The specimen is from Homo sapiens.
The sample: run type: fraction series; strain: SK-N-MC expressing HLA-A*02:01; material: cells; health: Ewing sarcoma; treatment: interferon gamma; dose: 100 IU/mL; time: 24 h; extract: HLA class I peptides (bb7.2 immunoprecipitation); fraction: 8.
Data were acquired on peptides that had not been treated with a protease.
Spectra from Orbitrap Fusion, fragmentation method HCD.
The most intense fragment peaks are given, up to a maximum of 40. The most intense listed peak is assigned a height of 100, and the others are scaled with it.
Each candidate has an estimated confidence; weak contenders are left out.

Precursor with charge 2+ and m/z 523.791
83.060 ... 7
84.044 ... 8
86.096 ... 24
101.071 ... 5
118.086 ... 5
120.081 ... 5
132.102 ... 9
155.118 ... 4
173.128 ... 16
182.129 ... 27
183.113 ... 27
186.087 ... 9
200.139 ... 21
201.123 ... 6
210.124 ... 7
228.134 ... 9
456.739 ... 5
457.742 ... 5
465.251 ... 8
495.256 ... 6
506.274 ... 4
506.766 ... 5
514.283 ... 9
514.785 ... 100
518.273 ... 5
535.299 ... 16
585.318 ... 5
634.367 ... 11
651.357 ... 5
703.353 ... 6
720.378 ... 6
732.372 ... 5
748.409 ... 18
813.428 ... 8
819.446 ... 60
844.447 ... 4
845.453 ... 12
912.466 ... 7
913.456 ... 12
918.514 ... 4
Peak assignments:
84.044,immonium Q-NH3
101.071,a1
118.086,y1
120.081,immonium F
186.087,internal-AN
200.139,a2
210.124,b2-H2O
228.134,b2
456.739,b8-NH3++
465.251,b8++
495.256,b5-NH3
514.785,precursor-H2O++
518.273,y4-NH3
535.299,y4
634.367,y5
651.357,b6-NH3
748.409,y6
819.446,y7
912.466,b8-NH3
918.514,y8
Top candidate: QVANVRFNV
Match confidence: 99%
Calculated monoisotopic mass: 1045.5669 Da; Share of listed intensity explained: 61%; Bonds covered: 6 of 8; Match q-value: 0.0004; From protein: Serine/threonine-protein phosphatase 2A 65 kDa regulatory subunit A beta isoform (PPP2R1B, P30154); Precursor neutral mass: 1045.567 Da; Residues the ladder does not order: R6-N8